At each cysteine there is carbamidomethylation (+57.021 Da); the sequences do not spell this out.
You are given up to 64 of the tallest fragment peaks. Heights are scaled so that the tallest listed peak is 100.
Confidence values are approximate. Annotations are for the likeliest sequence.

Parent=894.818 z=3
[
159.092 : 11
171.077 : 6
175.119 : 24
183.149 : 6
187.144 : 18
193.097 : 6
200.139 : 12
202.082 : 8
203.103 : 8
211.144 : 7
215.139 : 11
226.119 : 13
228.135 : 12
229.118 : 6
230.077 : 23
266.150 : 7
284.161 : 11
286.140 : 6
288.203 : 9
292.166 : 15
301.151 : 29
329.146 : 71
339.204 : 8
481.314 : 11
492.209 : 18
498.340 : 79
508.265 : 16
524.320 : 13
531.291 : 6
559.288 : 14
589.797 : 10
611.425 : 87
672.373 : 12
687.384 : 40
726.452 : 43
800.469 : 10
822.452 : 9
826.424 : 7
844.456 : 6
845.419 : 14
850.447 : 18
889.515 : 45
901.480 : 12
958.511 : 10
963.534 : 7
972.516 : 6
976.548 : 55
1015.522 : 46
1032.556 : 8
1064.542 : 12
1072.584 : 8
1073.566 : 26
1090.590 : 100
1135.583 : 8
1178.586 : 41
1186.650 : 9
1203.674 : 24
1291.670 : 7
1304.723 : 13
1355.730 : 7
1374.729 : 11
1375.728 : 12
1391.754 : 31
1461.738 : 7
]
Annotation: 175.119 y1 +R, 288.203 y2 +L, 498.340 y4 +PI, 611.425 y5 +L, 726.452 y6 +D, 889.515 y7 +Y, 976.548 y8 +S, 1090.590 y9 +N, 1203.674 y10 +L, 1304.723 y11 +T, 1391.754 y12 +S, 230.077 b2 +[+43.0058]-AD, 329.146 b3 +V, 492.209 b4 +Y, 845.419 b7 +KPQ, 1015.522 b9 +LG, 508.265 b9^2, 1178.586 b10 +Y, 589.797 b10^2, 1291.670 b11 +I, 481.314 y4-NH3, 1072.584 y9-H2O, 1073.566 y9-NH3, 1186.650 y10-NH3, 1374.729 y12-NH3, 1461.738 b13-H2O, 202.082 a2, 301.151 a3, 183.149 int LP-CO, 187.144 int TL-CO, 200.139 int LN-CO, 211.144 int LP, 215.139 int TL, 226.119 int PQ, 228.135 int LN, 229.118 int DL, 292.166 int YK, 339.204 int PQL, 559.288 int PQLGY, 672.373 int PQLGYI, 1375.728 y12-NH3 M+1
Proposed sequence: [+43.0058]-ADVYKPQLGYISTLNSYDLPILR
Match probability: 85%
Mods: carbamylation on the N-terminus
Monoisotopic mass: 2681.4065 Da
Precursor neutral mass: 2681.432 Da
Residues whose order the peaks leave open: A1-D2, K5-Q7, L8-G9, P20-I21

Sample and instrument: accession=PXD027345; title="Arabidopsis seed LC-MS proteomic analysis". Sample organism: Arabidopsis thaliana. The study follows total protein levels in Arabidopsis seeds at five physiological stages of germination: dry seed and 6, 26, 48 and 72 hours after imbibition, each in three biological replicates. The proteome was compared with total and polysome-associated mRNA from the same extracts to test whether changes in polysome association precede changes in protein abundance. Sample details: strain: Columbia-0; material: germinating seeds; genotype: wild type; extract: total protein, chloroform/methanol precipitation, tryptic digest. Proteolysis was carried out with trypsin. Fragmentation was carried out by HCD, with Q Exactive HF as the instrument.